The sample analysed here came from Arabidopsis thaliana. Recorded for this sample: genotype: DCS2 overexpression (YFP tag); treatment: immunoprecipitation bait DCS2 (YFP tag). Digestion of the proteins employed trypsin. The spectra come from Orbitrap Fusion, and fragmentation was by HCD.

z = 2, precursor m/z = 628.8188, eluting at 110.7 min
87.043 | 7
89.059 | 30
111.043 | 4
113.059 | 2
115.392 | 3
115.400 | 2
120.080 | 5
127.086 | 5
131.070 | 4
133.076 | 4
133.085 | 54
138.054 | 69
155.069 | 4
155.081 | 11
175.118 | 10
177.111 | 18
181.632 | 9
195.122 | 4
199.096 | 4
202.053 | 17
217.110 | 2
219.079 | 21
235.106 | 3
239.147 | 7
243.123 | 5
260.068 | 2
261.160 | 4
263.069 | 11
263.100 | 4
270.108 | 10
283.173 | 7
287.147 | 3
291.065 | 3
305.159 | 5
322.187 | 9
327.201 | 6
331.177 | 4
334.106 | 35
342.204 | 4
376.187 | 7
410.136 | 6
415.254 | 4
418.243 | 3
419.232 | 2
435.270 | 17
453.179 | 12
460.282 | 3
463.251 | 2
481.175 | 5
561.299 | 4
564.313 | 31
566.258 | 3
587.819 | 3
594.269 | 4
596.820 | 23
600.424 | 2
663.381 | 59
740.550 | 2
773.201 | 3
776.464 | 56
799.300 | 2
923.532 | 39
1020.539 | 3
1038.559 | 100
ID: AM[Oxidation]DFLVELFR (99%)
Elemental formula: C58H89N13O16S | Theoretical neutral mass: 1255.6271 Da | Bond coverage: 8 of 9 | Source protein: Glycolipid transfer protein 1 (GLTP1, O22797) | Location: 103-112 | Species: Arabidopsis thaliana | Precursor neutral mass: 1255.623 Da
Interpreted peaks: 1038.559 [y8], 663.381 [y5], 776.464 [y6], 923.532 [y7], 334.106 [b3], 564.313 [y4], 596.820 [precursor-CH4SO++], 219.079 [b2], 435.270 [y3], 453.179 [a4], 155.081 [b2-CH4SO], 263.069 [internal-M[Oxidation]D], 270.108 [b3-CH4SO], 175.118 [y1], 322.187 [y2], 376.187 [internal-DFL], 410.136 [internal-M[Oxidation]DF], 120.080 [F immonium], 481.175 [b4], 305.159 [y2-NH3], 263.100 [internal-DF], 342.204 [internal-LVE], 261.160 [internal-FL], 1020.539 [y8-H2O], 418.243 [y3-NH3], 235.106 [internal-DF-CO]